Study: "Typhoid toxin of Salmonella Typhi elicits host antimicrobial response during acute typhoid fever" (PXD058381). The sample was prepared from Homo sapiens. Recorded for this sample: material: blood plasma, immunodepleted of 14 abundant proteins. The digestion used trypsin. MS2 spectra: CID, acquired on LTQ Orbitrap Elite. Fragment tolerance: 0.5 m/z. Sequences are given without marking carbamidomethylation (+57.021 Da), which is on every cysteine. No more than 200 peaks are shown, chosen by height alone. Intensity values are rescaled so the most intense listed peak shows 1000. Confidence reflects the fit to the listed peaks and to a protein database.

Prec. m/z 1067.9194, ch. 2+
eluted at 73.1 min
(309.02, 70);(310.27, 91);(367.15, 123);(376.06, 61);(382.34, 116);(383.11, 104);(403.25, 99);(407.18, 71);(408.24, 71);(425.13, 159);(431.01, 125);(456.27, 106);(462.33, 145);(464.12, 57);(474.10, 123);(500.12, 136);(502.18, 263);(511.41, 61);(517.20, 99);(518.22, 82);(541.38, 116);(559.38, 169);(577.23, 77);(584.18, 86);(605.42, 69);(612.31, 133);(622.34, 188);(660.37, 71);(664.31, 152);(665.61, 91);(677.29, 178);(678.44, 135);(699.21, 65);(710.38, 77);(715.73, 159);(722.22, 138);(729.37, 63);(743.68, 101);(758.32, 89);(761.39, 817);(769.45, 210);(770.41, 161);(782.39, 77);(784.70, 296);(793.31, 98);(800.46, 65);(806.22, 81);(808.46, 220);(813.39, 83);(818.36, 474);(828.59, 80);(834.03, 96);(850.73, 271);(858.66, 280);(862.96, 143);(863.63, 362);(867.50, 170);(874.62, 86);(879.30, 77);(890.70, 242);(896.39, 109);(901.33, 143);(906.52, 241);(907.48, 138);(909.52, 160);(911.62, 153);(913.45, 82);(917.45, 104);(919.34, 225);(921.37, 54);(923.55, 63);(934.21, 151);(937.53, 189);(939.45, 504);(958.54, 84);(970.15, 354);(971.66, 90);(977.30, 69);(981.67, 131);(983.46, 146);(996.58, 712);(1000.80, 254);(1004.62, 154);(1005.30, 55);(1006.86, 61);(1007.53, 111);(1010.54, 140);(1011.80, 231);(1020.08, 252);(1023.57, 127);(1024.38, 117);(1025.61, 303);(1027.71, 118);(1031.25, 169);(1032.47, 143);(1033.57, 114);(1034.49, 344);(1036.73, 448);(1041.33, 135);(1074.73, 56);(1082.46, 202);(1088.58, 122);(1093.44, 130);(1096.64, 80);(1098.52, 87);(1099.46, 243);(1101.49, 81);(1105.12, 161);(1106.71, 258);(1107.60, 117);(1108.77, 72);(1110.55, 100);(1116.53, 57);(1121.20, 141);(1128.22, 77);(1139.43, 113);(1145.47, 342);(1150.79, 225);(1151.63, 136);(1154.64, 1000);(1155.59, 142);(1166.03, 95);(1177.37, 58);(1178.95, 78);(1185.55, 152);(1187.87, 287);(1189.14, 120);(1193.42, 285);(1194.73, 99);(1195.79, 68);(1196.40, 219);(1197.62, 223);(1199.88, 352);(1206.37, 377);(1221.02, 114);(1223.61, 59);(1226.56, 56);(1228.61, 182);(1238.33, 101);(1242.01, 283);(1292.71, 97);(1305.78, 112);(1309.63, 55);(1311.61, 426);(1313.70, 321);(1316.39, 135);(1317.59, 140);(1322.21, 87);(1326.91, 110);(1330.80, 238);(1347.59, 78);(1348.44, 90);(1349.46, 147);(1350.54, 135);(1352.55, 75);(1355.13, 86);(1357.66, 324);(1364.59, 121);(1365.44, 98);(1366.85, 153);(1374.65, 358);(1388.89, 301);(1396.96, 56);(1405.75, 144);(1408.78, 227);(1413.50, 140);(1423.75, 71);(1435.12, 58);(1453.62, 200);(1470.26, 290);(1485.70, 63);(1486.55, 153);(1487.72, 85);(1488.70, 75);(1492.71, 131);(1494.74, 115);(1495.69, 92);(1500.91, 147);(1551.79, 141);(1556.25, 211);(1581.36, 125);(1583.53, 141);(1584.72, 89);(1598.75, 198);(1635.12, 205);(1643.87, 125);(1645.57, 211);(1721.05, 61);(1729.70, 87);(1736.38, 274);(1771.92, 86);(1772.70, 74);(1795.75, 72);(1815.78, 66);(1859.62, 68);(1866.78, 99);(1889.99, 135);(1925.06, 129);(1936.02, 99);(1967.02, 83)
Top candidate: [Formyl]-EDSCQLGYSAGPCMGMTSR 40%
Explained peaks: 1154.64 y11, 761.39 b6, 996.58 y9, 939.45 y8, 818.36 b7, 1374.65 y13, 1357.66 y13-NH3, 502.18 b4-H2O, 808.46 y15(2+), 1453.62 b13, 1598.75 y15-NH3, 1155.59 y11 13C, 1317.59 y12, 1139.43 b10, 1487.72 y14, 1488.70 y14 13C, 1772.70 b16, 800.46 b7-H2O, 921.37 y8-H2O